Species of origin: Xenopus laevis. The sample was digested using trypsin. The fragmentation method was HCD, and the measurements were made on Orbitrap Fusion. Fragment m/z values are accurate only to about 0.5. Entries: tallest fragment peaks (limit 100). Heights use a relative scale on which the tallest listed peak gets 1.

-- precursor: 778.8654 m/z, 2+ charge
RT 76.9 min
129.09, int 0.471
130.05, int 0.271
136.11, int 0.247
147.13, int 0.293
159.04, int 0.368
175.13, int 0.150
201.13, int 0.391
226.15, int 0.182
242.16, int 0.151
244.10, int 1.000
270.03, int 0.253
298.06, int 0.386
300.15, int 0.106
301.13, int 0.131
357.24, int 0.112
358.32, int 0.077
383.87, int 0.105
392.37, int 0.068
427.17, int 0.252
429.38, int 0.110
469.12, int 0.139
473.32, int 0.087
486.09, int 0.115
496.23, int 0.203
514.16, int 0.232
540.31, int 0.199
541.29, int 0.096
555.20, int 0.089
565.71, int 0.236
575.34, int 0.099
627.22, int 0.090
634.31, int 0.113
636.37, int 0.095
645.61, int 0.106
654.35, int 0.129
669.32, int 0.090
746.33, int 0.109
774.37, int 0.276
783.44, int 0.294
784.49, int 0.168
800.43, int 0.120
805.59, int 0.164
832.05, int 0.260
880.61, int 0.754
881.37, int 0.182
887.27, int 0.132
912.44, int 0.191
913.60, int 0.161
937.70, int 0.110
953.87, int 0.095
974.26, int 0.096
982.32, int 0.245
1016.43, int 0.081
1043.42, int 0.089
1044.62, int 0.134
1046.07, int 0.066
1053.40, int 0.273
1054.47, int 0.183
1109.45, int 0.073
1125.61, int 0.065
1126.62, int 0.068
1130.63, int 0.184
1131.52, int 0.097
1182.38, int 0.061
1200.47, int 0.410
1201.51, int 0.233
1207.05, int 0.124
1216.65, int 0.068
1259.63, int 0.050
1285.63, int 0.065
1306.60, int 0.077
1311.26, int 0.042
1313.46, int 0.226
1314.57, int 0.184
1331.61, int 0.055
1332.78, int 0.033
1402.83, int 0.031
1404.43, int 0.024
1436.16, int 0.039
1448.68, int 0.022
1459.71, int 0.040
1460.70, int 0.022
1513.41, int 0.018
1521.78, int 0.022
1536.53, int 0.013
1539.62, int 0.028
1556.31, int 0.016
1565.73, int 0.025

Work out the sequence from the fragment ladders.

The precursor's neutral mass is 1555.716 Da, given m/z 778.8654 and charge 2+.

y ions, from the C-terminus, starting at water plus a proton (19.018):
y1 147.13: +128.11 = K/Q
y2 244.10: +96.97 = P
y3 357.24: +113.14 = L/I
y5 575.34: +218.10 = a gap that fits A + F, or A + M(+15.99), or C + D, or M + S (order open)
y7 783.44: +208.10 = a gap that fits A + H (order open)
y8 912.44: +129.00 = E
y9 1043.42: +130.98 = M
y10 1130.63: +87.21 = S
y11 1259.63: +129.00 = E
Subtracting the last y ion from MH+: 297.09 = a gap of unknown composition

Series: b; read from: N-terminus; start: a proton (1.007):
b 298.06: +297.05 = a gap of unknown composition
b 427.17: +129.11 = E
b 514.16: +86.99 = S
b 774.37: +260.21 = a gap that fits E + M, or F + L/I, or L/I + M(+15.99), or P + Y (order open)
b 982.32: +207.95 = a gap that fits A + H (order open)
b 1053.40: +71.08 = A
b 1200.47: +147.07 = F
b 1313.46: +112.99 = L/I
Beyond the last b ion, up to the whole peptide (MH+, less water): 225.25 = a gap that fits K/Q + P (order open)

Putting the steps together: [297.05 Da]ESME[207.95 Da]AFLP(K/Q). This is not a full sequence. Mass does not tell L from I, so L stands for either.

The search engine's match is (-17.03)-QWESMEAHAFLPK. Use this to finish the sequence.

The gap of 297.05 is (-17.03)-QW, calculated 297.111.
The gap of 207.95 is AH, calculated 208.096.
The whole peptide comes to 1555.713 Da, against 1555.716 measured.

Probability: 99%
Explained peaks: y2 (244.10) | y1-H2O (129.09) | b10 (1200.47) | b2 (298.06) | imm. W (159.04) | y7 (783.44) | y1 (147.13) | b6 (774.37) | b9 (1053.40) | a2 (270.03) | b3 (427.17) | b8 (982.32) | y10++ (565.71) | b10 isotope (1201.51) | b4 (514.16) | b11 (1313.46) | b4-H2O (496.23) | y8 (912.44) | y10 (1130.63) | b11 isotope (1314.57) | b9 isotope (1054.47) | y2-H2O (226.15) | y7 isotope (784.49) | a4 (486.09) | y3 (357.24) | y5 (575.34) | y10 isotope (1131.52) | b5-H2O (627.22) | y9 (1043.42) | y7++ (392.37) | a11 (1285.63) | b10-H2O (1182.38) | y11 (1259.63)